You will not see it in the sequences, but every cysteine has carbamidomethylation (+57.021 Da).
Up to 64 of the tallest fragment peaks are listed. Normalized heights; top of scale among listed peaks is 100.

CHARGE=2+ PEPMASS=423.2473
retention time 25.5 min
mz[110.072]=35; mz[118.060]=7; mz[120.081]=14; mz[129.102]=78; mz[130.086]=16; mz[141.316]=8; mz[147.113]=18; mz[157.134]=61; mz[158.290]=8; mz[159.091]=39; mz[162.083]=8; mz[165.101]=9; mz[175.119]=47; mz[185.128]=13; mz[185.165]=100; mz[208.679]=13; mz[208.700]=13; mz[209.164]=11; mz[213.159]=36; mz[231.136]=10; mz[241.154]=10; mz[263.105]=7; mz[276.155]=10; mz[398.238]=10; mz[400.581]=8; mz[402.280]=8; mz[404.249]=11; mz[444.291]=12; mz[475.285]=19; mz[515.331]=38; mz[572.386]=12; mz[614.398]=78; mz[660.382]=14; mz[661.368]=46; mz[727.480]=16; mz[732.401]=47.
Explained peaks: y1 +K 147.113, y2 +E 276.155, y3 +K 404.249, y4 +A 475.285, y5 +W 661.368, y6 +A 732.401, b2 +LA 185.128, y1-18 129.102, y1-17 130.086, a2 157.134, Imm-W 159.091
Candidates, best first:
* LAWAKEK | 99%
Elemental formula: C40H64N10O10; Calculated monoisotopic mass: 844.4807 Da; Precursor error: -0.8 ppm; Bond coverage: 6 of 6; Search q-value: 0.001; Neutral mass: 844.480 Da

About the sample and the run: The sample material stems from Homo sapiens. Conditions of this sample: run type: fraction series; material: kidney cortex biopsy, pooled; fraction: gel slice 18. Proteolytic enzyme: trypsin. For these measurements the instrument was Q Exactive HF.